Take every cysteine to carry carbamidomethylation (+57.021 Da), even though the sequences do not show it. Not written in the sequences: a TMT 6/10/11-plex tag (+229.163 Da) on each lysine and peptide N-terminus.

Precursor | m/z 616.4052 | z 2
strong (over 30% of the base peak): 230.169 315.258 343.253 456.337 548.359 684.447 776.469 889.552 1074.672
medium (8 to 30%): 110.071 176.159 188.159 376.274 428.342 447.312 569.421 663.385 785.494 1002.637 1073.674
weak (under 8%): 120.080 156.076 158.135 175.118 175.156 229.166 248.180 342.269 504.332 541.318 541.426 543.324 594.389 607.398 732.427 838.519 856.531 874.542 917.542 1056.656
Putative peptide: LILDTAK
Match confidence: confident, 99%
Other candidates: none
Modifications: only the fixed ones | Monoisotopic mass: 1230.7953 Da | Precursor mass error: +0.4 ppm | Backbone bonds with an ion: 6 of 6 | Protein: Uncharacterized protein (NEMVEDRAFT_v1g203270, A7RWN6) | Location: 338-344 | Organism: Nematostella vectensis | Order not fixed by the main ion series: none
Annotation: 230.169 intact tag | 315.258 a1 | 343.253 b1 | 376.274 y1 | 428.342 a2 | 447.312 y2 | 456.337 b2 | 541.426 a3 | 548.359 y3 | 569.421 b3 | 607.398 parent-H2O(2+) | 663.385 y4 | 684.447 b4 | 776.469 y5 | 785.494 b5 | 838.519 b6-H2O | 856.531 b6 | 889.552 y6

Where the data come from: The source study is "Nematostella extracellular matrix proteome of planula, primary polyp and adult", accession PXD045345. The sample was taken from Nematostella vectensis. Sample details: material: decellularized mesoglea (extracellular matrix). Proteolytic enzyme: trypsin. Mass spectrometer: Q Exactive.